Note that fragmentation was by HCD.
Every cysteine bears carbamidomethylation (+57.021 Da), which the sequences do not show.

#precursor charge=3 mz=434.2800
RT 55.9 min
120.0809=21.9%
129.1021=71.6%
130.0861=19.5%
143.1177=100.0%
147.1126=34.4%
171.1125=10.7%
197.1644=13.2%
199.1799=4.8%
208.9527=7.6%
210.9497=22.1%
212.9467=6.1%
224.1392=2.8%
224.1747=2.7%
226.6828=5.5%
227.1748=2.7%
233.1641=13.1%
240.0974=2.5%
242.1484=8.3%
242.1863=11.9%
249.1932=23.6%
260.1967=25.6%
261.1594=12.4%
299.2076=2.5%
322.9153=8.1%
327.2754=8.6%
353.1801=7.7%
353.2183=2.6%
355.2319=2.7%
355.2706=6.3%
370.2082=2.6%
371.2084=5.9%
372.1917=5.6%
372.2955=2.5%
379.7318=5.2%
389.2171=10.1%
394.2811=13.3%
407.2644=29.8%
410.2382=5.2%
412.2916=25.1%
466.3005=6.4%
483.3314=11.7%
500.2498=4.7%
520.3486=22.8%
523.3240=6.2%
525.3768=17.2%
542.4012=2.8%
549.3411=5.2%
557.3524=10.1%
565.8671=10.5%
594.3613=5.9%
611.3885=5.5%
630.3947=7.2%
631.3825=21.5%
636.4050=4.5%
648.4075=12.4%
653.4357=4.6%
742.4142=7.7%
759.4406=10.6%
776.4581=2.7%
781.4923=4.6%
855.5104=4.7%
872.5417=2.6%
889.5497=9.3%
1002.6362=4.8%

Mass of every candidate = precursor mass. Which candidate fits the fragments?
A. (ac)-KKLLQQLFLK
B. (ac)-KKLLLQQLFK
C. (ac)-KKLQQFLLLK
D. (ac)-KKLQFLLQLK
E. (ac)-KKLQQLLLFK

(A)

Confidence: good, 90%
Ion assignments:
120.0809 Imm-F
129.1021 y(1)-H2O
130.0861 y(1)-NH3
143.1177 a(1)
147.1126 y(1)
171.1125 b(1)
199.1799 internal LL-CO
227.1748 internal LL
233.1641 internal LF-CO
242.1484 internal LQ
242.1863 y(2)-H2O
260.1967 y(2)
261.1594 internal LF
299.2076 b(2)
355.2319 internal LLQ
355.2706 internal KLL
370.2082 internal LQQ
389.2171 internal QLF
394.2811 b(3)-H2O
407.2644 y(3)
412.2916 b(3)
483.3314 internal KLLQ
520.3486 y(4)
525.3768 b(4)
557.3524 y(9)-NH3²⁺
565.8671 y(9)²⁺
631.3825 y(5)-NH3
636.4050 b(5)-NH3
648.4075 y(5)
653.4357 b(5)
759.4406 y(6)-NH3
781.4923 b(6)
889.5497 y(7)
1002.6362 y(8)